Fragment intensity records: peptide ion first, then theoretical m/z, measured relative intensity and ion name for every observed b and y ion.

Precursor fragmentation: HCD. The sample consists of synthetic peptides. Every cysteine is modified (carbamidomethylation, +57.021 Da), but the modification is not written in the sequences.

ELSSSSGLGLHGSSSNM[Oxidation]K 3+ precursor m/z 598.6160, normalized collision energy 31
147.113 14 y1
243.134 37 b2
294.148 18 y2
330.166 4 b3
408.191 5 y3
432.187 32 y8^2+
488.729 5 y9^2+
495.223 6 y4
517.240 29 y10^2+
573.782 16 y11^2+
582.255 9 y5
602.293 54 y12^2+
645.809 80 y13^2+
669.287 9 y6
689.325 97 y14^2+
726.309 50 y7
732.841 58 y15^2+
776.357 100 y16^2+
863.368 42 y8
976.452 7 y9
1033.473 23 y10
1146.557 2 y11
1203.579 2 y12

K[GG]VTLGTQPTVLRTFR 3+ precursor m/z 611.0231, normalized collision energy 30
175.119 2 y1
342.214 7 b2
443.261 4 b3
495.298 2 y8^2+
556.345 2 b4
559.327 2 y9^2+
609.851 3 y10^2+
638.362 25 y11^2+
694.904 21 y12^2+
745.428 100 y13^2+
794.962 14 y14^2+

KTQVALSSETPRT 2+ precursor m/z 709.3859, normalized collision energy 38
120.066 1 y1
230.150 13 b2
276.167 2 y2
358.208 11 b3
373.219 30 y3
474.267 29 y4
528.314 7 b5
603.310 7 y5
641.398 3 b6
690.342 22 y6
777.374 65 y7
890.458 52 y8
944.505 4 b9
961.495 100 y9
1060.563 46 y10
1188.622 30 y11
1289.670 22 y12

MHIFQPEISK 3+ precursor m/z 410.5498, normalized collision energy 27
147.113 17 y1
234.145 36 y2
265.133 2 b4^2+
269.107 62 b2
287.166 63 y5^2+
329.163 5 b5^2+
347.229 42 y3
382.191 83 b3
476.271 20 y4
529.259 37 b4
573.324 100 y5
657.318 19 b5

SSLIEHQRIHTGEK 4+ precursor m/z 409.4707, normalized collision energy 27
147.113 9 y1
175.071 23 b2
288.155 1 b3
333.177 6 y3
369.200 11 y9^3+
412.214 9 y10^3+
420.738 4 y7^2+
434.225 10 y4
449.909 65 y11^3+
476.254 4 b8^2+
484.767 17 y8^2+
487.604 68 y12^3+
496.923 1 b13^3+
516.615 30 y13^3+
553.297 43 y9^2+
571.283 4 y5
617.818 100 y10^2+
674.360 75 y11^2+
730.902 1 y12^2+
968.527 2 y8